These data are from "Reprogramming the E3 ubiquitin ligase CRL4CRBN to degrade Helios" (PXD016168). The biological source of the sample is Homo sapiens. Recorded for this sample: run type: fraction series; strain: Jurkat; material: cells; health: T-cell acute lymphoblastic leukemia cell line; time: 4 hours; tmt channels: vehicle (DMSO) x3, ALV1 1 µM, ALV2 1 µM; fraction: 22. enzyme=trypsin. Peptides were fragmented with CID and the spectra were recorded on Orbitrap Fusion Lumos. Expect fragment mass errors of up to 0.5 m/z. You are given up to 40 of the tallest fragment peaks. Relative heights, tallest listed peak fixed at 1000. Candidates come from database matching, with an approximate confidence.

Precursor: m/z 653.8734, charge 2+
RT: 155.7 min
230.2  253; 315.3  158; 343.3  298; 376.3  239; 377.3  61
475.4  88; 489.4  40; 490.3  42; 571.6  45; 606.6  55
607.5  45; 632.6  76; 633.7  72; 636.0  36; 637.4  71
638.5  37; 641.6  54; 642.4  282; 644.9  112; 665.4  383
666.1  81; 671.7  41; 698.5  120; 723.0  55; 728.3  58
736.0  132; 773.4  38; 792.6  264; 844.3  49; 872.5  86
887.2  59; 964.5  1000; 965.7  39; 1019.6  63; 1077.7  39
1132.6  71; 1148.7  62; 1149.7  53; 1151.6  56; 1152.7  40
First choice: [+229.1629]-IPSDMVFLR
Match confidence: 99%
Chemical formula: C57[13C]4H100N13[15N]O15S
Precursor error: +0.4 ppm
Intensity explained: 52%
Bond coverage: 6 of 8
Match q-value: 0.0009
Order not shown by the fragments: P2-D4
Peaks accounted for:
230.2  253 (unassigned); 315.3  158 (a1); 343.3  298 (b1); 376.3  239 (unassigned); 377.3  61 (unassigned)
475.4  88 (unassigned); 489.4  40 (unassigned); 490.3  42 (unassigned); 571.6  45 (unassigned); 606.6  55 (unassigned)
607.5  45 (unassigned); 632.6  76 (unassigned); 633.7  72 (unassigned); 636.0  36 (unassigned); 637.4  71 (unassigned)
638.5  37 (unassigned); 641.6  54 (unassigned); 642.4  282 (b4); 644.9  112 (prec-H2O 2+); 665.4  383 (y5)
666.1  81 (unassigned); 671.7  41 (unassigned); 698.5  120 (unassigned); 723.0  55 (unassigned); 728.3  58 (unassigned)
736.0  132 (unassigned); 773.4  38 (b5); 792.6  264 (unassigned); 844.3  49 (unassigned); 872.5  86 (b6)
887.2  59 (unassigned); 964.5  1000 (y8); 965.7  39 (y8 isotope); 1019.6  63 (b7); 1077.7  39 (unassigned)
1132.6  71 (b8); 1148.7  62 (unassigned); 1149.7  53 (unassigned); 1151.6  56 (unassigned); 1152.7  40 (unassigned)